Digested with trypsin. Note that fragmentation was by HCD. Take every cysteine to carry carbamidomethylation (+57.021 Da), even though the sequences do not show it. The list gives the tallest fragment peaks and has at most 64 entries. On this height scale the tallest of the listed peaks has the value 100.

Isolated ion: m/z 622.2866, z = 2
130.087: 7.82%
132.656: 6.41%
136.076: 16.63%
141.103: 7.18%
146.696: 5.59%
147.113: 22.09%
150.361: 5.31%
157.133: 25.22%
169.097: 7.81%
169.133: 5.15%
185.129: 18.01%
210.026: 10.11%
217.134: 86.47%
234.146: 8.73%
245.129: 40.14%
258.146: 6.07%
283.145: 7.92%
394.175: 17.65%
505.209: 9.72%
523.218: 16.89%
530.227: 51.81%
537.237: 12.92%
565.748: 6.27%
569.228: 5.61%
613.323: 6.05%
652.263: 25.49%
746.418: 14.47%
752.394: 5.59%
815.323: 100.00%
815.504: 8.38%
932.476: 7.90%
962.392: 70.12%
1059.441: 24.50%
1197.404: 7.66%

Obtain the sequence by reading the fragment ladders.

Since the precursor at m/z 622.2866 has charge 2+, its neutral mass is 1242.559 Da.

With water plus a proton (19.018) as the starting point, the y ladder from the C-terminus reads:
y1 147.113: +128.095 = K
y2 234.146: +87.033 = S
y3 394.175: +160.029 = C(+57.02)
y4 523.218: +129.043 = E
y5 652.263: +129.045 = E
y6 815.323: +163.060 = Y
y7 962.392: +147.069 = F
y8 1059.441: +97.049 = P
Step from the last y ion to MH+: 184.12 = a gap consistent with A + L/I

From these steps alone: <184.12>PFYEECSK.

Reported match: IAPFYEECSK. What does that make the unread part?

The gap of 184.12 is IA, calculated 184.121.
Its calculated mass is 1242.559 Da, and the precursor gives 1242.559.

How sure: secure
Ion assignments: y1 +K (147.113), y2 +S (234.146), y3 +C (394.175), y4 +E (523.218), y5 +E (652.263), y6 +Y (815.323), y7 +F (962.392), y8 +P (1059.441), y8^2+ (530.227), y9^2+ +A (565.748), b2 +IA (185.129), y1-NH3 (130.087), y4-H2O (505.209), a2 (157.133), int(AP-CO) (141.103), int(AP) (169.097), int(PF-CO) (217.134), int(PF) (245.129), int(PFYE) (537.237), int(FYEE) (569.228), immonium Y (136.076)